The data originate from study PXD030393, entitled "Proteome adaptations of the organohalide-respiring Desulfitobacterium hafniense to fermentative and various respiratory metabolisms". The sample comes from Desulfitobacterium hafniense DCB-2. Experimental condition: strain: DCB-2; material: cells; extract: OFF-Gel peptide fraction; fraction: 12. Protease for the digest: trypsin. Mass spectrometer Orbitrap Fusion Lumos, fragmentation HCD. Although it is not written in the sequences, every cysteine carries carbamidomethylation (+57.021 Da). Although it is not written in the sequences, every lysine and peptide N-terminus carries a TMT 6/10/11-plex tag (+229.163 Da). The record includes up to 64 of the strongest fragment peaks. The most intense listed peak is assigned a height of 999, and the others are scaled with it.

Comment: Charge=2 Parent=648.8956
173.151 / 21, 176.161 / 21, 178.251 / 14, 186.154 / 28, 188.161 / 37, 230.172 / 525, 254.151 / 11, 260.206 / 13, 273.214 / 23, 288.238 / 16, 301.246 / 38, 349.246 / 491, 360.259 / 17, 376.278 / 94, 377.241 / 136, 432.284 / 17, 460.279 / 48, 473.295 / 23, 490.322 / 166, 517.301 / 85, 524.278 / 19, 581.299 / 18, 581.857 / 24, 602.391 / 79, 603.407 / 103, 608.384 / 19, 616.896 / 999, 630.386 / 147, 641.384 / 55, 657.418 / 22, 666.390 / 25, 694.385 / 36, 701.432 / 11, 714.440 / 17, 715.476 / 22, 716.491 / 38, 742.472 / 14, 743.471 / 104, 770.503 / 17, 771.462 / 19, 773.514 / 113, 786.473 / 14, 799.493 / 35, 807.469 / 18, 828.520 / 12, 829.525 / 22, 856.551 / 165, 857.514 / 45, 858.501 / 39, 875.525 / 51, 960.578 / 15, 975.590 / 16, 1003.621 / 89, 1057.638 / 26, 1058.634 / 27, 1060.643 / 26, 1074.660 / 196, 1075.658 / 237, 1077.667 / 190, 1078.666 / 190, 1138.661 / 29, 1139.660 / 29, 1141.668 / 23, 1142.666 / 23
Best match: FM[Oxidation]GLINK
Match confidence: high
Molecular formula: C54[13C]8H103N11[15N]2O14S
Monoisotopic mass: 1295.7677 Da
Mass error: +6.9 ppm
Cleavages seen: 6 of 6
Source protein: Flagellar protein FlaG protein (Dhaf_4161, B8FTS7)
Location: 65-71
Organism: Desulfitobacterium hafniense
Measured neutral mass: 1295.777 Da
Order not fixed by the main ion series: none
Peak labels: 230.172 cleaved tag | 349.246 a1 | 376.278 y1 | 377.241 b1 | 460.279 b2-CH4SO | 473.295 y2-NH3 | 490.322 y2 | 517.301 b3-CH4SO | 524.278 b2 | 581.299 b3 | 603.407 y3 | 616.896 p-CH4SO++ | 630.386 b4-CH4SO | 666.390 a4 | 694.385 b4 | 716.491 y4 | 743.471 b5-CH4SO | 773.514 y5 | 807.469 b5 | 856.551 y6-CH4SO | 857.514 b6-CH4SO